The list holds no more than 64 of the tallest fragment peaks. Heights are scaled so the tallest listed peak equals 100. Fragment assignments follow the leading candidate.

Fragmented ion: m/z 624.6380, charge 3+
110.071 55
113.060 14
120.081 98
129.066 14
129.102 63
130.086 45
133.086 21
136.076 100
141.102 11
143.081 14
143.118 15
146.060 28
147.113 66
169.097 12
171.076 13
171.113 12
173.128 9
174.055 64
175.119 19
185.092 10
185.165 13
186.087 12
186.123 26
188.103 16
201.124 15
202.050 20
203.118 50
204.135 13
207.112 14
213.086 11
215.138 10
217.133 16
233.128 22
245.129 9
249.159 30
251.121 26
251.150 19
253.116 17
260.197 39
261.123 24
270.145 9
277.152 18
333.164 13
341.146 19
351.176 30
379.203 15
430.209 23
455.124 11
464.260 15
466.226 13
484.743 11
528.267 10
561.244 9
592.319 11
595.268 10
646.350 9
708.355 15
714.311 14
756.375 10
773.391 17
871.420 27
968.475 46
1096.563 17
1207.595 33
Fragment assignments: [(147.113, "y1"), (204.135, "y2"), (466.226, "y4"), (595.268, "y5"), (708.355, "y6"), (871.420, "y7"), (968.475, "y8"), (484.743, "y8 2+"), (773.391, "b7"), (129.102, "y1-H2O"), (130.086, "y1-NH3"), (186.123, "y2-H2O"), (756.375, "b7-NH3"), (430.209, "internal PFGQ"), (561.244, "internal PFGQM"), (120.081, "immonium F"), (136.076, "immonium Y")]
Interpretation: KNTPFGQMPYIEFDGK
How sure: confident
Modified residues: none
Elemental formula: C86H126N20O25S
Calculated mass: 1870.8924 Da
Mass error: -0.1 ppm
Intensity explained: 40%
Neutral mass: 1870.892 Da

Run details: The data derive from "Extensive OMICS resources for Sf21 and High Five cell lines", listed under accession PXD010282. Organisms in this study: Spodoptera frugiperda and Trichoplusia ni. Experimental condition: strain: Sf21; material: cells; extract: tryptic peptides, high pH reversed-phase prefractionated; method: MaxQuant Andromeda peak list, HCD FTMS. Enzyme used for proteolysis: trypsin. Peaks come from MaxQuant's processed lists, in which most multiply charged fragments are given as 1+.